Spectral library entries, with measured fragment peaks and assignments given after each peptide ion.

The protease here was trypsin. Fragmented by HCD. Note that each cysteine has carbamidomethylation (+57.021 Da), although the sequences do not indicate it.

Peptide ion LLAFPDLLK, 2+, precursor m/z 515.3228
110.072|8.7
120.081|22.6 (imm. F)
129.103|19.9 (y1-H2O+)
130.065|13.1
130.086|8.7 (y1-NH3+)
136.077|7.5
143.119|21.1
147.113|14.7 (y1+)
159.092|11.8
171.113|5.9
173.432|3.6
191.118|7.5
199.181|100.0 (a2+)
200.140|4.1
201.127|5.3
213.087|11.9 (int(PD))
227.176|47.4 (b2+)
229.498|4.9
260.198|11.1 (y2+)
263.139|5.2
280.678|4.0
298.212|10.3 (b3+)
326.173|19.3 (int(PDL))
341.196|3.9
373.282|14.9 (y3+)
393.060|8.2
411.262|4.6
437.051|15.9
439.257|9.7 (int(PDLL))
454.281|4.3
544.275|15.4
557.043|4.5
585.362|62.0 (y5+)
657.367|8.0 (b6+)
732.430|14.3 (y6+)
803.467|68.6 (y7+)
916.555|12.5 (y8+)
How sure: almost certain, 99%